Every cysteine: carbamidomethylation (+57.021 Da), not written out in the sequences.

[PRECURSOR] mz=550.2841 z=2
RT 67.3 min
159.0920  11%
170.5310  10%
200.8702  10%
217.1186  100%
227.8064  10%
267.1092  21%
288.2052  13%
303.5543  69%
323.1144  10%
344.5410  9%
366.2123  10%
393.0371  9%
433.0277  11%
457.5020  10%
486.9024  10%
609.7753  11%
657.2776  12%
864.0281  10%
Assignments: 217.1186 -> y2, 267.1092 -> b2, 657.2776 -> b5, 159.0920 -> immonium W
Peptide call: HEFGWILPT
Assignment confidence: more likely than not, 70%
Lower-ranked matches: nothing close
Neutral mass: 1098.554 Da

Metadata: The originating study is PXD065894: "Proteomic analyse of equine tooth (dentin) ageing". Material from Equus caballus was analysed. Enzyme used for proteolysis: trypsin. The instrument in this experiment was Q Exactive HF.